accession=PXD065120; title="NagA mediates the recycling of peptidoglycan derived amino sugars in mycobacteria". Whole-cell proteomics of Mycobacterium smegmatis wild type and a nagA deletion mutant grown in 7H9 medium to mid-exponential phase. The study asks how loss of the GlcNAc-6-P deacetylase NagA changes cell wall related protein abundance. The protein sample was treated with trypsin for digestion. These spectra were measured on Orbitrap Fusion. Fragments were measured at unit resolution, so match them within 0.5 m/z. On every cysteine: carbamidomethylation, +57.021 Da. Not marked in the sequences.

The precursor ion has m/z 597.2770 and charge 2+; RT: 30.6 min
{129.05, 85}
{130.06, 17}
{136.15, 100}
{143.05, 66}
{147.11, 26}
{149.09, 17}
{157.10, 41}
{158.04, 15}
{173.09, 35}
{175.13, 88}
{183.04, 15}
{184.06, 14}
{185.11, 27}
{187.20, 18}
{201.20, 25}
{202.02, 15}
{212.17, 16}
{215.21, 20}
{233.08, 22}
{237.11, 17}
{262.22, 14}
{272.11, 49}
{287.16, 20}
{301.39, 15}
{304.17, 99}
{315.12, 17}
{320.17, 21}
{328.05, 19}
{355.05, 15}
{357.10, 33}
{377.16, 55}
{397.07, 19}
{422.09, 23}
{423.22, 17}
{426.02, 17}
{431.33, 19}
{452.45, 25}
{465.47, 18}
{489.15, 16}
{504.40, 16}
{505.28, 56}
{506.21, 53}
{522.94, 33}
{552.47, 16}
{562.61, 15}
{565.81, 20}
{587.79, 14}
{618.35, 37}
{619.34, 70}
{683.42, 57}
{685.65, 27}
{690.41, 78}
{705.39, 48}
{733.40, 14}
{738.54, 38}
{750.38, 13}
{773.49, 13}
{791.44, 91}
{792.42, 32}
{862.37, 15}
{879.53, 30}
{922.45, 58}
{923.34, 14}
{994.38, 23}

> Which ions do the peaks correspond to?
b2+ at 143.05, y1-H2O+ at 157.10, y1+ at 175.13, b3+ at 272.11, y2-NH3+ at 287.16, y2+ at 304.17, y4-NH3+ at 489.15, y5+ at 619.34, y6+ at 690.41, y7+ at 791.44, y7+ M+1 at 792.42, a9+ at 862.37, y8+ at 922.45, y8+ M+1 at 923.34

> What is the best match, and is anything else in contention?
AAEMTAISDER
Certainty: 99%

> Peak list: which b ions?
b2 and b3.

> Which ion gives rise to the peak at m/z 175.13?
m/z 175.13: y1+, the last residue (R), charge 1+.

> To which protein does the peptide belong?
Propanediol dehydratase small subunit (MSMEI_1509, I7FYE0), residues 81 to 91; number of other genes with the same peptide: 1.

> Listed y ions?
y1, y2, y5, y6, y7 and y8.